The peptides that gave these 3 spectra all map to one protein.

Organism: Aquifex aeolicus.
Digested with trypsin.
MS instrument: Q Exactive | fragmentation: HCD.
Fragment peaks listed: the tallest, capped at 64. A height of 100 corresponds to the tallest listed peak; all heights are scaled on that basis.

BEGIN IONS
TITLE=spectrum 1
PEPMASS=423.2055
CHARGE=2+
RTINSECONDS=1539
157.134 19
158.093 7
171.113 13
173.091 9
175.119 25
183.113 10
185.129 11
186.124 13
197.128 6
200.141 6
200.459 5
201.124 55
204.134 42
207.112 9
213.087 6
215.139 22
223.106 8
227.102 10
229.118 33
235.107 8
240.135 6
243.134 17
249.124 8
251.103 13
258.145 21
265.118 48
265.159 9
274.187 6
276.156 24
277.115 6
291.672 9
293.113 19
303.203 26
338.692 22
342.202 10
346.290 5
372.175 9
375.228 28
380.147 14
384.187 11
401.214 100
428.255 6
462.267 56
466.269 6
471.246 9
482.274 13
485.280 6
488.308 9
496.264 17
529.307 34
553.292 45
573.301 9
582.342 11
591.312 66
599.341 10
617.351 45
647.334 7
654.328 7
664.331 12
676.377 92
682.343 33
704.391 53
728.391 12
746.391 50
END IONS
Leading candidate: YESYVGK
Certainty: 99%
Matched peaks: 204.134: y2, 303.203: y3, 466.269: y4, 553.292: y5, 682.343: y6, 293.113: b2, 380.147: b3, 186.124: y2-H2O, 664.331: y6-H2O, 265.118: a2

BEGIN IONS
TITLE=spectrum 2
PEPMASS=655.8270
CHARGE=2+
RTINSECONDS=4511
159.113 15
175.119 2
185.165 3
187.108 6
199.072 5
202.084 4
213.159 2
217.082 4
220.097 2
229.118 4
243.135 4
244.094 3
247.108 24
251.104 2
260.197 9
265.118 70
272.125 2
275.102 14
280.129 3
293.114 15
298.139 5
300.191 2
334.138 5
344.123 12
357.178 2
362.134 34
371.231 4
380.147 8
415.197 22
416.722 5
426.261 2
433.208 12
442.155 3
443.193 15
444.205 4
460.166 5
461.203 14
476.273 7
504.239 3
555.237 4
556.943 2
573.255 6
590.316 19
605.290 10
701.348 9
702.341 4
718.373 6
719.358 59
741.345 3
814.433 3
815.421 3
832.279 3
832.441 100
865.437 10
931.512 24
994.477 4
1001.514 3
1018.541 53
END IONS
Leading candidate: EYSVIENSEIK
Certainty: 99%
Matched peaks: 260.197: y2, 476.273: y4, 590.316: y5, 719.358: y6, 832.441: y7, 416.722: y7++, 931.512: y8, 1018.541: y9, 293.114: b2, 380.147: b3, 371.231: y3-H2O, 701.348: y6-H2O, 814.433: y7-H2O, 815.421: y7-NH3, 1001.514: y9-NH3, 275.102: b2-H2O, 362.134: b3-H2O, 461.203: b4-H2O, 265.118: a2, 159.113: SV-CO internal, 185.165: VI-CO internal, 187.108: SV internal, 199.072: SE-H2O internal, 202.084: NS internal, 213.159: VI internal, 217.082: SE internal, 243.135: IE internal, 244.094: EN internal, 251.104: YS internal, 300.191: SVI internal, 357.178: IEN internal, 460.166: ENSE internal

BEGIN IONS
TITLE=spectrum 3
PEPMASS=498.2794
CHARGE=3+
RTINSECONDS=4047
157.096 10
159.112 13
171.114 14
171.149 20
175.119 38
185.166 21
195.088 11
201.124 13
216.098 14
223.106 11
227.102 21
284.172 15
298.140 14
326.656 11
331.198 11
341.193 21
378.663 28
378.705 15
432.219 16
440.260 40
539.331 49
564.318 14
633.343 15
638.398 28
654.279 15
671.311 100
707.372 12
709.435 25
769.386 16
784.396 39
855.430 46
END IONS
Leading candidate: NGRIDDIAVVVGHK
Certainty: 99%
Matched peaks: 284.172: y2, 341.193: y3, 440.260: y4, 539.331: y5, 638.398: y6, 709.435: y7, 671.311: b6, 784.396: b7, 855.430: b8, 654.279: b6-NH3, 157.096: VG internal, 171.114: AV internal, 195.088: GH internal

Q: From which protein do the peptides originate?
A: Bifunctional protein GlmU (glmU, O66863).

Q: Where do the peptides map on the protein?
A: NGRIDDIAVVVGHK (40-53), EYSVIENSEIK (318-328), YESYVGK (400-406).

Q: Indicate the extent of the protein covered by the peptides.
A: Of the 464 residues in the protein, the peptides cover 32, or 7%.